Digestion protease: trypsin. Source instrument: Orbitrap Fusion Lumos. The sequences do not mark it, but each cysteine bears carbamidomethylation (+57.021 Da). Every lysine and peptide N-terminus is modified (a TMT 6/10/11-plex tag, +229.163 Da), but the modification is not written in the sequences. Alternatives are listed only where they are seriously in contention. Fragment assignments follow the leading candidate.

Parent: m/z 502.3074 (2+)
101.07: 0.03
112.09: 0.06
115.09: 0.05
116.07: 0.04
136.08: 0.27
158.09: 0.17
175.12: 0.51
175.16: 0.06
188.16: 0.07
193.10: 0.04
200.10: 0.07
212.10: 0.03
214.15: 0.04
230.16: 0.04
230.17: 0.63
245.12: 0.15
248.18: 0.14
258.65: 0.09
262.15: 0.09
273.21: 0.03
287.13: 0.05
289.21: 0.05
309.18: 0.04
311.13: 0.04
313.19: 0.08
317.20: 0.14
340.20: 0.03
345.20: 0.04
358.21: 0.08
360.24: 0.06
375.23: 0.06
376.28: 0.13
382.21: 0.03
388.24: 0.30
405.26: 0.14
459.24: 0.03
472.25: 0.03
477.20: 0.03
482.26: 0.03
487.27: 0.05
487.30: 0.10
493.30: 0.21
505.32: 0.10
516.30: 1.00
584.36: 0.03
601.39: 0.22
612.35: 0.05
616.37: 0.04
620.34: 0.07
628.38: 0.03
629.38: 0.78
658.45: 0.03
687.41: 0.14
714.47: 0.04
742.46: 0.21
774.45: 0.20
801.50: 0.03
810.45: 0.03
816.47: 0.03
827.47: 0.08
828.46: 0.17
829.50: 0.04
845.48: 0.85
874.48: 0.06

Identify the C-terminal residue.
R, arginine.

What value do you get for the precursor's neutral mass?
1002.600 Da, found by subtracting 1.00728 from the m/z and multiplying the difference by 2.

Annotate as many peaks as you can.
175.12 y1+ | 262.15 y2+ | 375.23 y3+ | 616.37 y5+ | 687.41 y6+ | 317.20 b1+ | 388.24 b2+ | 516.30 b3+ | 629.38 b4+ | 742.46 b5+ | 829.50 b6+ | 158.09 y1-NH3+ | 245.12 y2-NH3+ | 358.21 y3-NH3+ | 612.35 b4-NH3+ | 289.21 a1+ | 360.24 a2+ | 601.39 a4+ | 714.47 a5+ | 801.50 a6+ | 493.30 precursor-H2O++ | 200.10 int AQ | 313.19 int AQL | 101.07 Q immonium | 112.09 R-NH3 immonium | 230.17 tag ion

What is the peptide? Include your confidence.
SAQLLSR
Match probability: 0.95

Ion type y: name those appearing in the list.
y1, y2, y3, y5 and y6.